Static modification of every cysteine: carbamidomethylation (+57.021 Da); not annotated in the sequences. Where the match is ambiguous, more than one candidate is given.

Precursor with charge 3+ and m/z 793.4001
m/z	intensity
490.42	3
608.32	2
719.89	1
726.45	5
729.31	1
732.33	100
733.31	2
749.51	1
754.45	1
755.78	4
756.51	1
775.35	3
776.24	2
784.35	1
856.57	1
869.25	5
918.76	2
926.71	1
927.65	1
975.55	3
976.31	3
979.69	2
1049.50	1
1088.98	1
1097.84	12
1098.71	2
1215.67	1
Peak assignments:
  490.42 y(8)²⁺
  732.33 y(18)³⁺
  755.78 y(19)³⁺
  869.25 y(14)²⁺
  975.55 y(16)²⁺
  1097.84 y(18)²⁺
ID: LAPFNVTLQHYDPINQQDHK
Assignment confidence: 0.90
Alternatives: none
Modifications: none; Share of listed intensity explained: 78%; Bonds covered: 5 of 19; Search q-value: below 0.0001; Protein: Formate dehydrogenase (NWMN_0121, A0A0H3KDH5); Position in protein: 175-194; Taxon: Staphylococcus aureus

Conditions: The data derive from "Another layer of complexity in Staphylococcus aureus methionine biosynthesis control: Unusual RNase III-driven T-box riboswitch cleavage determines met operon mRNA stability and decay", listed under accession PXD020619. Species of origin: Staphylococcus aureus subsp. aureus str. Newman. The protease here was trypsin. The fragments were produced by CID. Expect fragment mass errors of up to 0.5 m/z.